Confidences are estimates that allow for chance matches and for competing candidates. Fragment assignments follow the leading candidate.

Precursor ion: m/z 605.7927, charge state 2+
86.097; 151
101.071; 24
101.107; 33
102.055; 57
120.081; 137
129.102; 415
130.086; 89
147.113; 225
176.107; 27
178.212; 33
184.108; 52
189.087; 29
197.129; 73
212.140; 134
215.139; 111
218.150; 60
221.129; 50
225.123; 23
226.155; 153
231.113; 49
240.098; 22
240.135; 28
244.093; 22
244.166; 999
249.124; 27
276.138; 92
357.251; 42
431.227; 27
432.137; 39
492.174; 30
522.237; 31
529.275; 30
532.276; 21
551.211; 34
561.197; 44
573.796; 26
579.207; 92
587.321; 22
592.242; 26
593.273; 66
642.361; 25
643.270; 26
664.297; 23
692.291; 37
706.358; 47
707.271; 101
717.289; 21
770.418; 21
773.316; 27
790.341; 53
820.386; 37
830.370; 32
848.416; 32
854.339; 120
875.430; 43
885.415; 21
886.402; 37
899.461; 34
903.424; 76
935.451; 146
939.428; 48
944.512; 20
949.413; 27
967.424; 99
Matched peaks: 244.166 is y2, 129.102 is y1-H2O, 147.113 is y1, 226.155 is y2-H2O, 86.097 is Imm-L/I, 935.451 is y8, 120.081 is Imm-F, 212.140 is b2-CH4SO, 854.339 is b7, 707.271 is b6, 967.424 is b8, 276.138 is b2, 130.086 is y1-NH3, 903.424 is b8-CH4SO, 790.341 is b7-CH4SO, 939.428 is a8, 357.251 is y3, 432.137 is internal SNDD, 101.107 is Imm-K, 848.416 is y7, 492.174 is internal NDDF, 949.413 is b8-H2O, 643.270 is b6-CH4SO, 592.242 is b5, 573.796 is parent-CH4SO++, 532.276 is y9++
Rank 1: M[+15.9949]KSNDDFIPK [near certain]
Mods: oxidation on M1
Monoisotopic mass: 1209.5700 Da
Bond coverage: 8 of 9
Observed mass: 1209.571 Da

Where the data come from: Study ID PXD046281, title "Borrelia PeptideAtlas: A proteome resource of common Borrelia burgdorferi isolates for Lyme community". The analysed material came from Borreliella burgdorferi. Cultured spirochetes; membrane proteins enriched by surface biotinylation, total proteome fractionated by high pH reversed-phase chromatography; tryptic digests analysed by LC-MS/MS (Q Exactive and other instruments). Sample conditions: run type: fraction series; strain: B31-5A4; extract: total proteome, high pH reversed-phase fractionation; fraction: fraction 11.